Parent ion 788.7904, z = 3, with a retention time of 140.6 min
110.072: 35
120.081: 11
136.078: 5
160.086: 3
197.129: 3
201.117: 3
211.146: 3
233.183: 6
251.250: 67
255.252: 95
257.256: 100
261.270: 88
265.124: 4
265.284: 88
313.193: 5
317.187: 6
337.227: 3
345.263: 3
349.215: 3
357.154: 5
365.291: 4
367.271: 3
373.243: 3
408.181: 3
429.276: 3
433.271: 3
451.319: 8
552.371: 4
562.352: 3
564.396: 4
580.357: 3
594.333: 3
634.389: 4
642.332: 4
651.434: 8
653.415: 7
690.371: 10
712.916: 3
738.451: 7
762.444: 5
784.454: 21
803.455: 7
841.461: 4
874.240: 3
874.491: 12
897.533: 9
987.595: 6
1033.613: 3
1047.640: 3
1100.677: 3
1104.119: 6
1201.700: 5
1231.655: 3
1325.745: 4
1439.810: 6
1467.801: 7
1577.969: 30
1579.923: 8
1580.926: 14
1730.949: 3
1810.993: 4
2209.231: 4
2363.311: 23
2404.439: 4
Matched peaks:
ion	m/z
Imm-H	110.072
b1	433.271
y1	451.319
y2	552.371
y3	653.415
b3	690.371
y4	784.454
b4	803.455
b5	874.491
y5	897.533
b6	987.595
b7	1100.677
b8	1201.700
a10	1439.810
b10	1467.801
b11	1580.926
Suggested sequence: [+304.2071]-QQEIALITEHLMTTK[+304.2071] (secure)
Formula: C92[13C]14H180N22[15N]4O31S
Theoretical neutral mass: 2363.3380 Da
Precursor mass error: +4.8 ppm
Cleavages seen: 12 of 14
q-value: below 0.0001
Order not shown by the fragments: Q2-E3, E9-H10

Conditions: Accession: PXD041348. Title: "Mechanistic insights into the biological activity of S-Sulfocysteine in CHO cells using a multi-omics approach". Organism of origin: Cricetulus griseus. Experimental condition: run type: fraction series; strain: CHO-K1 GS; material: cells; extract: tryptic peptides, high pH reversed-phase fraction; fraction: fraction 4. Cleavage enzyme: trypsin. Source instrument: timsTOF Pro.